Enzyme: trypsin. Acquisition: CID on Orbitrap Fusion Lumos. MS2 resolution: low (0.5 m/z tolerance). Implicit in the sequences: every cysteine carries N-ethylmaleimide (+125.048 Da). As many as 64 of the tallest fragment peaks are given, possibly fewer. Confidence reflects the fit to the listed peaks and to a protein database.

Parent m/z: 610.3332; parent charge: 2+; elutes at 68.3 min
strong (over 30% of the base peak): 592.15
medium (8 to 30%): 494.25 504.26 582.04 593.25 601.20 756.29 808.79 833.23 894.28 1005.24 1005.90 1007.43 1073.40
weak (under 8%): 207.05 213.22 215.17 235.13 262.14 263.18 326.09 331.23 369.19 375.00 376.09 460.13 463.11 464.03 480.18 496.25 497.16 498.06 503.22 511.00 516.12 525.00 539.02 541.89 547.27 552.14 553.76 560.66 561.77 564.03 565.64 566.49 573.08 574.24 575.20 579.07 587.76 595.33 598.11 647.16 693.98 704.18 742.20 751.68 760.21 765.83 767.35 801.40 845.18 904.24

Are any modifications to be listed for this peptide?
Negative.

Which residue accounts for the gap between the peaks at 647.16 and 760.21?
With a residue mass of 113.08, leucine or isoleucine (L/I) matches the gap of 113.05.

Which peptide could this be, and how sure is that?
LTTAEMIEAIK (secure, 99%)

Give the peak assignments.
460.13 [y4], 494.25 [y9-H2O++], 516.12 [b5], 601.20 [precursor-H2O++], 647.16 [b6], 704.18 [y6], 742.20 [b7-H2O], 760.21 [b7], 833.23 [y7], 904.24 [y8], 1005.24 [y9], 1073.40 [b10]